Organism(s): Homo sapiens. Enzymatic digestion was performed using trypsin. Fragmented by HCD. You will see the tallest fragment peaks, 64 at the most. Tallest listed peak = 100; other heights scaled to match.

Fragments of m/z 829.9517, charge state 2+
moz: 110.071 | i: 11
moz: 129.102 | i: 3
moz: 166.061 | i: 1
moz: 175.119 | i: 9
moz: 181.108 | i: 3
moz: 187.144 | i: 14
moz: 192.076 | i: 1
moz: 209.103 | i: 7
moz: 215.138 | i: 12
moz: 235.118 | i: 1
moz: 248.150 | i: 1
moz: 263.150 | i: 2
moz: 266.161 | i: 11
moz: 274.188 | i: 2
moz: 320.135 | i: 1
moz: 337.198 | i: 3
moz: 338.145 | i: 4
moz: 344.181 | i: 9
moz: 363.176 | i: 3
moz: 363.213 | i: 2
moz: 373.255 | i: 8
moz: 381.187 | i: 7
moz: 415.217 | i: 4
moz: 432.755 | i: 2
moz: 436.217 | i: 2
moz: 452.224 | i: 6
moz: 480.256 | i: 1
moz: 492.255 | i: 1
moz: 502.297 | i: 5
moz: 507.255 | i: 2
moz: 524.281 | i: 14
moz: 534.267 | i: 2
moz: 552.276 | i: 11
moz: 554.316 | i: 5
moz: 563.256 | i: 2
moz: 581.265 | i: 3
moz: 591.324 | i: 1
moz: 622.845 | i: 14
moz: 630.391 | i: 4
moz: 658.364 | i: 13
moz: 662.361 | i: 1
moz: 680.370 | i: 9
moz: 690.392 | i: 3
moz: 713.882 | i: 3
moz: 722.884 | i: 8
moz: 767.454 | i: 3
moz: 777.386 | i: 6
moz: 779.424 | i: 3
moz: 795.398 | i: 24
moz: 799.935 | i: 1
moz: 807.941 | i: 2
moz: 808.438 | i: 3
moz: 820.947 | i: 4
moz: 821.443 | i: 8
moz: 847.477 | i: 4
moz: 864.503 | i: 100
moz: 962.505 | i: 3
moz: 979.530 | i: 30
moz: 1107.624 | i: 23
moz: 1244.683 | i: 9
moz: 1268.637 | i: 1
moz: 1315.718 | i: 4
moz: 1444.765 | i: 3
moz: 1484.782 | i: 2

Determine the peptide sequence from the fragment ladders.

The precursor has m/z 829.9517 and charge 2+, which gives a neutral mass of 1657.889 Da.

y-ion series, C-terminus onward, starting at 19.018 (water plus a proton):
y1 175.119: +156.101 = R
y2 274.188: +99.069 = V
y3 373.255: +99.067 = V
y4 502.297: +129.042 = E
y5 630.391: +128.094 = K
y6 767.454: +137.063 = H
y7 864.503: +97.049 = P
y8 979.530: +115.027 = D
y9 1107.624: +128.094 = K
y10 1244.683: +137.059 = H
y11 1315.718: +71.035 = A
y12 1444.765: +129.047 = E
From the last y ion to the intact peptide (MH+): 214.13 = a mass that would fit L/I + T

b series, N-terminal end first, starting from the mass of a proton (1.007):
b2 215.138: +214.131 = a mass that would fit L/I + T
b3 344.181: +129.043 = E
b4 415.217: +71.036 = A
b5 552.276: +137.059 = H
b6 680.370: +128.094 = K
b7 795.398: +115.028 = D
b 1484.782: +689.384 = a gap, left open
Remainder from the last b ion to MH+ minus water: 156.10 = R

That gives <214.131>EAHKDPHKEVVR; these steps do not settle the rest.

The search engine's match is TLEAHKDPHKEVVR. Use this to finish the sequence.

TL weighs 214.132, for the gap of 214.131.
Total: 1657.890 Da calculated, 1657.889 Da from the precursor.

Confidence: 0.99
Fragment annotation:
110.071,imm H
175.119,y1
181.108,int AH-CO
187.144,a2
209.103,int AH
215.138,b2
235.118,int PH
266.161,int HK
274.188,y2
320.135,int EAH-H2O
337.198,int AHK
338.145,int EAH
344.181,b3
363.213,int PHK
373.255,y3
381.187,int HKD
415.217,b4
432.755,y7(2+)
452.224,int AHKD
492.255,int PHKE
502.297,y4
524.281,a5
534.267,b5-H2O
552.276,b5
554.316,y9(2+)
591.324,int PHKEV
622.845,y10(2+)
630.391,y5
658.364,y11(2+)
662.361,b6-H2O
680.370,b6
690.392,int PHKEVV
713.882,y12-H2O(2+)
722.884,y12(2+)
767.454,y6
777.386,b7-H2O
779.424,y13(2+)
795.398,b7
820.947,prec-H2O(2+)
821.443,prec-NH3(2+)
847.477,y7-NH3
864.503,y7
962.505,y8-NH3
979.530,y8
1107.624,y9
1244.683,y10
1268.637,b11-H2O
1315.718,y11
1444.765,y12
1484.782,b13